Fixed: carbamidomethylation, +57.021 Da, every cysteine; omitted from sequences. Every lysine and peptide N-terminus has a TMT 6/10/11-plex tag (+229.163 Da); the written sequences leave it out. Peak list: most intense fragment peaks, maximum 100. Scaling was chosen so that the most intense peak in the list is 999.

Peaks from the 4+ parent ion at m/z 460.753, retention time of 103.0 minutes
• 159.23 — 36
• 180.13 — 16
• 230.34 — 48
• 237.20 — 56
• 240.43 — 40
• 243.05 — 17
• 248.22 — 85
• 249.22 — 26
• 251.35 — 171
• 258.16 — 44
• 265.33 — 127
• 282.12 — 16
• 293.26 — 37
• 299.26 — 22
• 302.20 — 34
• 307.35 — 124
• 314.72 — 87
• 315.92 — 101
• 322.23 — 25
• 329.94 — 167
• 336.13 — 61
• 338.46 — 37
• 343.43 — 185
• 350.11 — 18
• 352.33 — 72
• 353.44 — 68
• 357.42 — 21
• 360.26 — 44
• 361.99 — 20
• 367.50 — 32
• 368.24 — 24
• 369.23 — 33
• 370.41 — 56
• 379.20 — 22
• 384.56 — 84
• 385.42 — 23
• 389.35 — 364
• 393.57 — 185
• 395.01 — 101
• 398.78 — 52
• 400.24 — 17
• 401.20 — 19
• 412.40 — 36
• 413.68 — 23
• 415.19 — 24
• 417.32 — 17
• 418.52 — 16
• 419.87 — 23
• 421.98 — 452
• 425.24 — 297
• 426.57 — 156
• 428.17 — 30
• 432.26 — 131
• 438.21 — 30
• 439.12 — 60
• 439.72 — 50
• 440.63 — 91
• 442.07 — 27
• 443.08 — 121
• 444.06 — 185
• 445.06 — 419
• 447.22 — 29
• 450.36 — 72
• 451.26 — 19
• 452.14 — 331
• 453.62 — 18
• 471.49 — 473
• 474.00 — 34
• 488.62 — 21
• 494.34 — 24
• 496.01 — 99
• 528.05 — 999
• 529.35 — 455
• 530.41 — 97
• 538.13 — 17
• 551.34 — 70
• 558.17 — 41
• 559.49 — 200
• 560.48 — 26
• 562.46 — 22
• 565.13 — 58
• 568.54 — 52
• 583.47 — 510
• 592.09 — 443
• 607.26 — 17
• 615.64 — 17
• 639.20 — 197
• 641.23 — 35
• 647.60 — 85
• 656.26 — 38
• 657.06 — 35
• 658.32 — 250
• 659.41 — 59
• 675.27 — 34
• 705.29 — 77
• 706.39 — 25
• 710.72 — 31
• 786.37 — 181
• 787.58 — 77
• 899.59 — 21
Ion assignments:
322.23	y2
558.17	y4
705.29	y5
421.98	y6^2+
471.49	y7^2+
314.72	y7^3+
528.05	y8^2+
592.09	y9^2+
395.01	y9^3+
343.43	b1
529.35	b2
265.33	b2^2+
658.32	b3
786.37	b4
899.59	b5
559.49	b7-H2O^2+
530.41	b2 M+1
659.41	b3 M+1
706.39	y5 M+1
Ranking:
* LWEQLVHFHVM[Oxidation]R 0.99
Modifications: oxidation on M11
Intensity explained: 42%
Cleavages seen: 9 of 11
Source protein: Proteasome assembly chaperone 4 (PSMG4, Q5JS54)
Taxon: Homo sapiens
Precursor neutral mass: 1838.983 Da
Order not shown by the fragments: H9-V10, M11-R12

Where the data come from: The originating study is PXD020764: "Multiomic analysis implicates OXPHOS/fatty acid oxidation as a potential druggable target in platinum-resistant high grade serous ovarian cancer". The sample was sourced from Homo sapiens. Experimental condition: material: cells; health: high grade serous ovarian cancer; extract: acetyl-lysine peptide enrichment (acetylome); multiplexed conditions: cell line pairs (platinum-sensitive and resistant), carboplatin 8 h, 24 h or vehicle, plus bridge channel. Enzyme: trypsin. MS instrument: Orbitrap Fusion | fragmentation: CID. Fragment masses are of low resolution, good to about 0.5 m/z.